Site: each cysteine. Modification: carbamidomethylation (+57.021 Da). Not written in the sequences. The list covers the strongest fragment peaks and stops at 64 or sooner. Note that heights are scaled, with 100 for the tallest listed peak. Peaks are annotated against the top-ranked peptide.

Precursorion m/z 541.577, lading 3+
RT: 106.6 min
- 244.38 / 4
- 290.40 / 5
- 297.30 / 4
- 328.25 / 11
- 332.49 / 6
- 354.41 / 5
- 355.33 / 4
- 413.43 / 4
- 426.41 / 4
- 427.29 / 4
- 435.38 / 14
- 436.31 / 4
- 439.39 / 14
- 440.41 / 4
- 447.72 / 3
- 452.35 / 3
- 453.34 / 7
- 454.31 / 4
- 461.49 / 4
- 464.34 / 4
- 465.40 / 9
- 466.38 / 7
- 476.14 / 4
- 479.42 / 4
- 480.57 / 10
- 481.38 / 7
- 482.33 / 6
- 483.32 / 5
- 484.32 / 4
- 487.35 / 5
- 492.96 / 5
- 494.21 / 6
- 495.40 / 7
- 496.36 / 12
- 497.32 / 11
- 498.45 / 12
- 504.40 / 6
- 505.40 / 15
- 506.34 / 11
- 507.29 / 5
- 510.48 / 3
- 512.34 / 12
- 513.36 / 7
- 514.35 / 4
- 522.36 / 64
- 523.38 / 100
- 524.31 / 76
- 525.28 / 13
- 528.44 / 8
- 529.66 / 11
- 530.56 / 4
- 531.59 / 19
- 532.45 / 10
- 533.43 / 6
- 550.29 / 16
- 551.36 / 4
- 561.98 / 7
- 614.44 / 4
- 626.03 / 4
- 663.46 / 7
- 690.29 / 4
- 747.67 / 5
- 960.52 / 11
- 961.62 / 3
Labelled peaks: 435.38 y3; 496.36 y8-H2O^2; 505.40 y8^2; 550.29 y4; 551.36 y4 13C; 561.98 y9^2; 614.44 b5; 626.03 y10^2; 663.46 y5; 747.67 y12^2; 960.52 b8; 961.62 b8 13C
Match: [Acetyl]-SDQQLDCALDLM[Oxidation]R - 99%
Mods: acetylation on the N-terminus and oxidation on M12
Formula: C64H107N19O26S2
Monoisotopic mass: 1621.7076 Da
Share of listed intensity explained: 15%
Bond coverage: 7 of 12
Protein: F-actin-capping protein subunit beta (CAPZB, P47756)
Taxon: Homo sapiens
Measured neutral mass: 1621.709 Da

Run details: Species sampled: Homo sapiens. Recorded for this sample: material: carotid atherosclerotic plaque tissue; clinical group: carotid atherosclerosis; method: SDS-PAGE in-gel tryptic digest, label-free LC-MS/MS; fraction: gel band 17. Enzyme used for proteolysis: trypsin. Fragmentation | CID. Expect fragment mass errors of up to 0.5 m/z.